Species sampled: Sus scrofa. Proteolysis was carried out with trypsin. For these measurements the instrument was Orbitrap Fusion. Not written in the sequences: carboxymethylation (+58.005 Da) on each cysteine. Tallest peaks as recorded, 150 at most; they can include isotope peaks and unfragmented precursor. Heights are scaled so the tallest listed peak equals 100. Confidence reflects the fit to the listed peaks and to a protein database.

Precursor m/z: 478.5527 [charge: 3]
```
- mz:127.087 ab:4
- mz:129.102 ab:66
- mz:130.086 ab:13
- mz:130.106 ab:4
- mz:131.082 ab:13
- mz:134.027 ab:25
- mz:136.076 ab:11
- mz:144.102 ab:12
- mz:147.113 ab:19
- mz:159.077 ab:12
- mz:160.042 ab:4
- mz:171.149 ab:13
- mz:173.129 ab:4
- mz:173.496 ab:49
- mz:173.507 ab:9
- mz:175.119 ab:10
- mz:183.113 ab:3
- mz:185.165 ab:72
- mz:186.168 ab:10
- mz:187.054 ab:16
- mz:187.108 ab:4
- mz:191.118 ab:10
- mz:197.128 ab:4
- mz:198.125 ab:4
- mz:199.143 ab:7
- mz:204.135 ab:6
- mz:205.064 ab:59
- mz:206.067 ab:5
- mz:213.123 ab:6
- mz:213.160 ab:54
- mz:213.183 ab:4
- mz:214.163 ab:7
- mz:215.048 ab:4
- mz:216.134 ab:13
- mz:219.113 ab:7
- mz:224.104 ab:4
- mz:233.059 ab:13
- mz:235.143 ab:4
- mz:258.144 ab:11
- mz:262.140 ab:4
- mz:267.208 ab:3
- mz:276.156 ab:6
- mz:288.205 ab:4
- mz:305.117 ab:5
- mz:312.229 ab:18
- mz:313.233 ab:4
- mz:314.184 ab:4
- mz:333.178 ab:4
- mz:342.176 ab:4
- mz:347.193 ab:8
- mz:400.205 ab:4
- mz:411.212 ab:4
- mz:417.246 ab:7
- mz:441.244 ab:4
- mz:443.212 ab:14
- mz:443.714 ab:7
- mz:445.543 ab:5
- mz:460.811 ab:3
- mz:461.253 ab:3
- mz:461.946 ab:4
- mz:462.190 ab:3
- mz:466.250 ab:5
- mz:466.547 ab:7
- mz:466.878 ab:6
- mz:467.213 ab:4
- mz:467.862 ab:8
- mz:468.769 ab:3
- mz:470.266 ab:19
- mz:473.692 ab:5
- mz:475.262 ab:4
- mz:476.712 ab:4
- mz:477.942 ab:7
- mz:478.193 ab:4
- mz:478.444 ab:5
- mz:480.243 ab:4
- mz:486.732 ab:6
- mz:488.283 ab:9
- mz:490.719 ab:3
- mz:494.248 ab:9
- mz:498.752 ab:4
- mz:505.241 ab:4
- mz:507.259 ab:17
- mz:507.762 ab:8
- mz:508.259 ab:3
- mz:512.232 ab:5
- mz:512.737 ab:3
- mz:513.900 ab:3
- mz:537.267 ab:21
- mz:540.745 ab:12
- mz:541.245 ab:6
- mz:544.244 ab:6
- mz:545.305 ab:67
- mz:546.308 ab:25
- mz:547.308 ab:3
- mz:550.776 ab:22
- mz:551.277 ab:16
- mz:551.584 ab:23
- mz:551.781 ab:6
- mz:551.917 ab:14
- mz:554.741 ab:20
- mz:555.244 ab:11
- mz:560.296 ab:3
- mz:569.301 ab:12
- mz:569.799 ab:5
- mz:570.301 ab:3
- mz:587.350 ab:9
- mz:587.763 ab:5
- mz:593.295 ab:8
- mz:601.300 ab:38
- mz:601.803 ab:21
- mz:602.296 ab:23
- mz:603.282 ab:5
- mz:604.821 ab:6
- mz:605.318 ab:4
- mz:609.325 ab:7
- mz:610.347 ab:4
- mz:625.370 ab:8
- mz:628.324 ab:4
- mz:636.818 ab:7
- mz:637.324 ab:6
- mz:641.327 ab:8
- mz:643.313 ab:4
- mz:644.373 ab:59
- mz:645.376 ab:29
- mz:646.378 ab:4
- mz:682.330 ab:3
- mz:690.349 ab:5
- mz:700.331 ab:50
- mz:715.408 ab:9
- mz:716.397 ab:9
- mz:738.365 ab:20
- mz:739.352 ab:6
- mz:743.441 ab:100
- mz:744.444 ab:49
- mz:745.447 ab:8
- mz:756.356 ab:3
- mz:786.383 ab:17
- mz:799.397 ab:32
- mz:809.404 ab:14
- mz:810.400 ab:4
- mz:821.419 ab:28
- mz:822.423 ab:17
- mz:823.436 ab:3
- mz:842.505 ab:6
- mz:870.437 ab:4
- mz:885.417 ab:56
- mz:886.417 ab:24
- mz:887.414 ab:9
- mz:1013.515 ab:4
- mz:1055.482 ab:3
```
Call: CATSKPM[+15.9949]FFAEK, very strong, 99%
Monoisotopic mass: 1432.6367 Da
Error: -0.3 ppm
Backbone bonds with an ion: 9 of 11
Identified fragments: [(147.113, "y1"), (276.156, "y2"), (347.193, "y3"), (641.327, "y5"), (885.417, "y7"), (443.212, "y7^2"), (1013.515, "y8"), (507.259, "y8^2"), (550.776, "y9^2"), (601.300, "y10^2"), (636.818, "y11^2"), (233.059, "b2"), (129.102, "y1-H2O"), (130.086, "y1-NH3"), (258.144, "y2-H2O"), (821.419, "y7-CH4SO"), (411.212, "y7-CH4SO^2"), (475.262, "y8-CH4SO^2"), (569.301, "y10-CH4SO^2"), (604.821, "y11-CH4SO^2"), (215.048, "b2-H2O"), (462.190, "b8-NH3^2"), (134.027, "a1"), (205.064, "a2"), (130.106, "y1-H2O+i"), (206.067, "a2+i"), (443.714, "y7^2+i"), (507.762, "y8^2+i"), (508.259, "y8^2+2i"), (551.277, "y9^2+i"), (551.781, "y9^2+2i"), (569.799, "y10-CH4SO^2+i"), (570.301, "y10-CH4SO^2+2i"), (601.803, "y10^2+i"), (605.318, "y11-CH4SO^2+i"), (637.324, "y11^2+i"), (822.423, "y7-CH4SO+i"), (886.417, "y7+i"), (887.414, "y7+2i")]